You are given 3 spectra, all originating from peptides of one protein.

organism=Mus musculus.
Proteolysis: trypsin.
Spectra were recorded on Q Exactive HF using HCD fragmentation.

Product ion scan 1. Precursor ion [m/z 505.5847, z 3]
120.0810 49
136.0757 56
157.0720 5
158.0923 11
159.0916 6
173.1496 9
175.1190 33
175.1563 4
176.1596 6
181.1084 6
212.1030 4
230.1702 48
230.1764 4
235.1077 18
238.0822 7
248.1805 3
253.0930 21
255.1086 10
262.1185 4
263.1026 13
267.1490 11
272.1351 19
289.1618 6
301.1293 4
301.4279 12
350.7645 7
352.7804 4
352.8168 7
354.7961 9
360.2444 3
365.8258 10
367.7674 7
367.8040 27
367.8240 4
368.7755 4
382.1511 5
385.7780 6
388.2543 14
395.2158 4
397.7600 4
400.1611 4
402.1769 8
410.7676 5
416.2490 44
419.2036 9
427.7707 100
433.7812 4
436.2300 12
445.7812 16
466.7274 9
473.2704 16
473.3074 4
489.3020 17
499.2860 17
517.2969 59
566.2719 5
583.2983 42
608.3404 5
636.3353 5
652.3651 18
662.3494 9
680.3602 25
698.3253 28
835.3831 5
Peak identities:
mz,ion
175.1190,y1 +R
289.1618,y2 +N
436.2300,y3 +F
583.2983,y4 +F
698.3253,y5 +D
835.3831,y6 +H
416.2490,b1 +(+229.16)-W
517.2969,b2 +T
680.3602,b3 +Y
466.7274,b5++ +HD
158.0923,y1-NH3
272.1351,y2-NH3
419.2036,y3-NH3
566.2719,y4-NH3
499.2860,b2-H2O
662.3494,b3-H2O
388.2543,a1
489.3020,a2
652.3651,a3
235.1077,int DF-CO
253.0930,int HD
262.1185,int FN
263.1026,int DF
301.1293,int YH
400.1611,int HDF
402.1769,int TYH
120.0810,imm(F)
136.0757,imm(Y)
159.0916,imm(W)
230.1702,whole tag
Leading candidate: (+229.16)-WTYHDFFNR
Chance of being right: 99%

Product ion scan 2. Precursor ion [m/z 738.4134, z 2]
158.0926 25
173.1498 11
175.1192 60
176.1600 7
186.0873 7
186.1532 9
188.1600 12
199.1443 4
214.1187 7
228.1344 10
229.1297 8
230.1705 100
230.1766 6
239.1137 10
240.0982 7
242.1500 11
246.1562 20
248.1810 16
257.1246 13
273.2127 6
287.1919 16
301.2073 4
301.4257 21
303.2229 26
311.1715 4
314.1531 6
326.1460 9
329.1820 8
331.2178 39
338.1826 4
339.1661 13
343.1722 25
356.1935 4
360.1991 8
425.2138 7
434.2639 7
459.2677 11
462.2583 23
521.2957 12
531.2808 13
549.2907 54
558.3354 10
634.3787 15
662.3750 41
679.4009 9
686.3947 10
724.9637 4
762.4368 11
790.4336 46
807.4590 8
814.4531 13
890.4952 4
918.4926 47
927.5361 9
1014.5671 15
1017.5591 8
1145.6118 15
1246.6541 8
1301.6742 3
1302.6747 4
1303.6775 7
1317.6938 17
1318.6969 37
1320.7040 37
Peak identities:
mz,ion
175.1192,y1 +R
246.1562,y2 +A
360.1991,y3 +N
459.2677,y4 +V
558.3354,y5 +V
686.3947,y6 +Q
814.4531,y7 +Q
927.5361,y8 +L
1014.5671,y9 +S
1145.6118,y10 +M
331.2178,b1 +(+229.16)-T
462.2583,b2 +M
549.2907,b3 +S
662.3750,b4 +L
790.4336,b5 +Q
918.4926,b6 +Q
1017.5591,b7 +V
158.0926,y1-NH3
229.1297,y2-NH3
343.1722,y3-NH3
531.2808,b3-H2O
303.2229,a1
434.2639,a2
521.2957,a3
634.3787,a4
762.4368,a5
890.4952,a6
186.0873,int NA
199.1443,int VV
214.1187,int VN
228.1344,int QV
242.1500,int LQ
257.1246,int QQ
311.1715,int SLQ-H2O
329.1820,int SLQ
356.1935,int QQV
230.1705,whole tag
Leading candidate: (+229.16)-TMSLQQVVNAR
Chance of being right: 99%

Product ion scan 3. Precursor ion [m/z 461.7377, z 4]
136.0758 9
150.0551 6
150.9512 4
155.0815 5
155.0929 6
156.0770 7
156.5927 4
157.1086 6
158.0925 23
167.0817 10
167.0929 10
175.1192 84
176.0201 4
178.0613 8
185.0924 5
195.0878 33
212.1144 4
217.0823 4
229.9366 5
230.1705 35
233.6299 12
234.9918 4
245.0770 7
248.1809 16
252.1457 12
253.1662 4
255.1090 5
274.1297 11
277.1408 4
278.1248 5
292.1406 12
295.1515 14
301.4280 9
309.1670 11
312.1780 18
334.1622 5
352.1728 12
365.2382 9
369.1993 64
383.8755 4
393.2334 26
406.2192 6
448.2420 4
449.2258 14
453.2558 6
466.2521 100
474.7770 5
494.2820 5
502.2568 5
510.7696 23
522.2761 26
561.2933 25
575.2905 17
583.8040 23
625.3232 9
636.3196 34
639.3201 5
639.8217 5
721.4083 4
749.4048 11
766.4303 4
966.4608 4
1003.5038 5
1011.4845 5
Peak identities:
mz,ion
175.1192,y1 +R
312.1780,y2 +H
156.5927,y2++
369.1993,y3 +G
466.2521,y4 +P
233.6299,y4++
393.2334,b1 +(+229.16)-Y
522.2761,b2 +E
636.3196,b3 +N
749.4048,b4 +L
453.2558,b5++ +R
510.7696,b6++ +D
575.2905,b7++ +E
639.3201,b8++ +Q
157.1086,y1-H2O
158.0925,y1-NH3
295.1515,y2-NH3
352.1728,y3-NH3
448.2420,y4-H2O
449.2258,y4-NH3
1003.5038,b6-NH3
502.2568,b6-NH3++
365.2382,a1
494.2820,a2
721.4083,a4
155.0815,int PG
167.0929,int GH-CO
195.0878,int GH
217.0823,int DE-CO
245.0770,int DE
292.1406,int PGH
136.0758,imm(Y)
230.1705,whole tag
639.8217,b8++ 13C
Leading candidate: (+229.16)-YENLRDEQTPGHR
Chance of being right: 99%

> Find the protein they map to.
Unconventional myosin-Vb (Myo5b, P21271).